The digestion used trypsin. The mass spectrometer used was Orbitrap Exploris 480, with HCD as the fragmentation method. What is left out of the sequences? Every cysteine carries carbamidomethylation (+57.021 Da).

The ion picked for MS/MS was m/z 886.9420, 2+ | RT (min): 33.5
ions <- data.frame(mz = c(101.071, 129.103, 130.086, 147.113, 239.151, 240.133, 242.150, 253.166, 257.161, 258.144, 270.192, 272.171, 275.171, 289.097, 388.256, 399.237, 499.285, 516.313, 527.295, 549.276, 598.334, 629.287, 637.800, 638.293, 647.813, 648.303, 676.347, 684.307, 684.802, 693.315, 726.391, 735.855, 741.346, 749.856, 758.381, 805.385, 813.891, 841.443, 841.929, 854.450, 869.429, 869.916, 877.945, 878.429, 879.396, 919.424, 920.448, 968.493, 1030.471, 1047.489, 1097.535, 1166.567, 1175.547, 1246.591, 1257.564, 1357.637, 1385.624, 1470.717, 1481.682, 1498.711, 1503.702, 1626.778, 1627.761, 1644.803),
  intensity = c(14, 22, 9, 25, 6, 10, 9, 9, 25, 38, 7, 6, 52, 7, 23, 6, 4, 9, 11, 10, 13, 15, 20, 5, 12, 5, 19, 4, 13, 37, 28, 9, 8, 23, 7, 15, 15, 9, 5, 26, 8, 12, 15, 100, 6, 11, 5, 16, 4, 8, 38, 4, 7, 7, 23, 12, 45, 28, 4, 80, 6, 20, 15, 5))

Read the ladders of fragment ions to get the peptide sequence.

Converting the precursor at m/z 886.9420 (2+) to neutral mass gives 1771.869 Da.

Starting from water plus a proton (19.018), the y series reads from the C-terminus:
y1 147.113: +128.095 = K
y2 275.171: +128.058 = Q
y3 388.256: +113.085 = L/I
y4 516.313: +128.057 = Q
y5 676.347: +160.034 = C(+57.02)
y6 805.385: +129.038 = E
y7 919.424: +114.039 = N
y8 1047.489: +128.065 = Q
y9 1175.547: +128.058 = Q
y10 1246.591: +71.044 = A
y12 1503.702: +257.111 = possibly A + W, or E + Q
What is left from the last y ion to MH+: 269.17 = possibly L/I + R

With a proton (1.007) as the starting point, the b ladder from the N-terminus reads:
b2 270.192: +269.185 = possibly L/I + R
b3 399.237: +129.045 = E
b4 527.295: +128.058 = Q
b5 598.334: +71.039 = A
b6 726.391: +128.057 = Q
b7 854.450: +128.059 = Q
b8 968.493: +114.043 = N
b9 1097.535: +129.042 = E
b10 1257.564: +160.029 = C(+57.02)
b11 1385.624: +128.060 = Q
b12 1498.711: +113.087 = L/I
b13 1626.778: +128.067 = Q
What is left from the last b ion to MH+ less water: 128.09 = K

Sequence with mass gaps: {269.185}EQAQQNECQLQK. Leu and Ile weigh the same, so both are written L.

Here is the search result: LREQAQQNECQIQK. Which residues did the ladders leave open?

The gap of 269.185 is LR, calculated 269.185.
Its calculated mass is 1771.864 Da, and the precursor gives 1771.869.

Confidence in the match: confident, 99%
Ion assignments: 101.07 = immonium Q; 129.10 = y1-H2O; 130.09 = y1-NH3; 147.11 = y1; 242.15 = internal QI; 253.17 = b2-NH3; 257.16 = y2-H2O; 258.14 = y2-NH3; 270.19 = b2; 275.17 = y2; 289.10 = internal CQ; 388.26 = y3; 399.24 = b3; 499.29 = y4-NH3; 516.31 = y4; 527.30 = b4; 549.28 = b9(2+); 598.33 = b5; 629.29 = b10(2+); 676.35 = y5; 684.31 = b11-H2O(2+); 684.80 = b11-NH3(2+); 693.32 = b11(2+); 726.39 = b6; 741.35 = b12-NH3(2+); 749.86 = b12(2+); 805.39 = y6; 813.89 = b13(2+); 854.45 = b7; 877.95 = precursor-H2O(2+); 878.43 = precursor-NH3(2+); 919.42 = y7; 968.49 = b8; 1030.47 = y8-NH3; 1047.49 = y8; 1097.54 = b9; 1175.55 = y9; 1246.59 = y10; 1257.56 = b10; 1357.64 = y11-NH3; 1385.62 = b11; 1470.72 = a12; 1481.68 = b12-NH3; 1498.71 = b12; 1503.70 = y12; 1626.78 = b13